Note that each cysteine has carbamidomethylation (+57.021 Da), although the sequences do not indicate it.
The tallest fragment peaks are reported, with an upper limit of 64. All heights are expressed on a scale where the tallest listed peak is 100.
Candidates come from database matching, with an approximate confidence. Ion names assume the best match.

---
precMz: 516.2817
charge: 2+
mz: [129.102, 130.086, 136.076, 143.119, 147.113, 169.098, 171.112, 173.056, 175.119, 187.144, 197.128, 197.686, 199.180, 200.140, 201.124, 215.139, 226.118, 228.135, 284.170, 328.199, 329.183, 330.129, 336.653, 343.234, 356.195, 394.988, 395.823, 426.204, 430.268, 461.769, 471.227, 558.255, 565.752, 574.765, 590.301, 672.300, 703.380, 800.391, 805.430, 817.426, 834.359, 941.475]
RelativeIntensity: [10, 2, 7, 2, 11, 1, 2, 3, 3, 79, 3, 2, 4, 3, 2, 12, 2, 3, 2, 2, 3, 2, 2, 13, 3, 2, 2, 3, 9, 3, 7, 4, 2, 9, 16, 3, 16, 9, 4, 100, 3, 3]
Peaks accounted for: 817.426 [y7] | 187.144 [a2] | 703.380 [y6] | 590.301 [y5] | 343.234 [y3] | 215.139 [b2] | 147.113 [y1] | 129.102 [y1-H2O] | 430.268 [y4] | 800.391 [y7-NH3] | 329.183 [b3] | 200.140 [int LN-CO] | 228.135 [int LN] | 672.300 [b6-NH3] | 197.128 [b2-H2O] | 130.086 [y1-NH3]
Likeliest peptide: TLNLCSPVK, very high
Elemental formula: C44H78N12O14S; Calculated monoisotopic mass: 1030.5481 Da; Share of listed intensity explained: 78%; Cleavages seen: 6 of 8; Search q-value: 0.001; Protein's organism: Trichoplusia ni

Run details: The study's record names Spodoptera frugiperda and Trichoplusia ni. Experimental condition: strain: High Five; material: cells; extract: tryptic peptides, high pH reversed-phase prefractionated; method: MaxQuant Andromeda peak list, HCD FTMS. Digestion: trypsin. Fragments with a clear isotope pattern were recalculated as singly charged ions.